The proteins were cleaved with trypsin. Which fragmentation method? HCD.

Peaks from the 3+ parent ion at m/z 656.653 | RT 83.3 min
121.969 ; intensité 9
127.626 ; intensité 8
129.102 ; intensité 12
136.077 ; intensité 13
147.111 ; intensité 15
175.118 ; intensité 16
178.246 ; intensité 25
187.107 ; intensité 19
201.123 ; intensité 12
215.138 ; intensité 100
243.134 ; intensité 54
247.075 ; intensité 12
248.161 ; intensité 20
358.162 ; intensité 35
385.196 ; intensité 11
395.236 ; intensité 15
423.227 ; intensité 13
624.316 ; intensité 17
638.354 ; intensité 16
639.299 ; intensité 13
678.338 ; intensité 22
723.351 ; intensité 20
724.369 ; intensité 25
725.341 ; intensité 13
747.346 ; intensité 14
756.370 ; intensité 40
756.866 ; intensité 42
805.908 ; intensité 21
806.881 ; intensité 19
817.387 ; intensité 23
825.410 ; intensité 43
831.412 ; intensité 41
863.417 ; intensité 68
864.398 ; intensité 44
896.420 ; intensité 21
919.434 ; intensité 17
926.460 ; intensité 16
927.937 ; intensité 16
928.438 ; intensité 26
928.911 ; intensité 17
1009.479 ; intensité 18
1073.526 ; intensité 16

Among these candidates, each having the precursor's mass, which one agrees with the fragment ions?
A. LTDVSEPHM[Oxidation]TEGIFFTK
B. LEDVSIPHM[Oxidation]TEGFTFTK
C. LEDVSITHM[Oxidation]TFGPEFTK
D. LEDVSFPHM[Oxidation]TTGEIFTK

Answer: C (LEDVSITHM[Oxidation]TFGPEFTK).

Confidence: very high
Fragment assignments: 129.102 = y1-H2O, 147.111 = y1, 187.107 = internal-VS, 201.123 = internal-SI, 215.138 = a2, 243.134 = b2, 248.161 = y2, 358.162 = b3, 395.236 = y3, 678.338 = y6, 724.369 = y13-CH4SO(2+), 747.346 = y13-H2O(2+), 756.370 = y13(2+), 756.866 = y13(2+) iso1, 805.908 = y14(2+), 825.410 = y7, 831.412 = y15-CH4SO(2+), 863.417 = y15(2+), 919.434 = y16-NH3(2+), 926.460 = y8, 927.937 = y16(2+), 928.438 = y16(2+) iso1